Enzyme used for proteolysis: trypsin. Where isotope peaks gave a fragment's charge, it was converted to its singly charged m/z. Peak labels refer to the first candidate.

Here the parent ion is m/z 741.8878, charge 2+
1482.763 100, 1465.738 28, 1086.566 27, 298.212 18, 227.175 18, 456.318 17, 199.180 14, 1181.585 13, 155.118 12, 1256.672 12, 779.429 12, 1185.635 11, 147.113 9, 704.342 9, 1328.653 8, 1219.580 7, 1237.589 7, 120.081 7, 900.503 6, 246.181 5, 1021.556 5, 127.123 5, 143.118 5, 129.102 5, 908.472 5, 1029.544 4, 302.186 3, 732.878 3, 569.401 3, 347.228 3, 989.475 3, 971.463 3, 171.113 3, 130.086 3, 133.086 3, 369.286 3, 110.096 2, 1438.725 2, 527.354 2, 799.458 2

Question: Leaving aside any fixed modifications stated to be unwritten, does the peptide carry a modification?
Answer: Yes, modified as follows: an acetaldehyde adduct on the N-terminus and carbamidomethylation on C3.

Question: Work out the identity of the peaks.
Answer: 147.113 = y1 | 246.181 = y2 | 347.228 = y3 | 779.429 = y7 | 908.472 = y8 | 1021.556 = y9 | 1181.585 = y10 | 1328.653 = y11 | 155.118 = b1 | 302.186 = b2 | 704.342 = b5 | 989.475 = b8 | 1237.589 = b10 | 129.102 = y1-H2O | 130.086 = y1-NH3 | 971.463 = b8-H2O | 1219.580 = b10-H2O | 127.123 = a1 | 732.878 = prec-H2O++ | 1482.763 = prec | 120.081 = immonium F

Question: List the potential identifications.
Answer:
- (+26.02)-KFC(+57.02)LEPTSFTVK (confidence 0.90)

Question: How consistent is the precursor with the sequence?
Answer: Error +1.5 ppm vs. calculated m/z 741.8867.

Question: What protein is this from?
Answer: Oxygen-evolving enhancer protein 1, chloroplastic (PSBO, Q40459, Nicotiana tabacum), residues 135 to 146; it is shared, with other genes numbering 12.

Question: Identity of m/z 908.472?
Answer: The signal at m/z 908.472 is annotated y8: the last 8 residues (EPTSFTVK), charge 1+.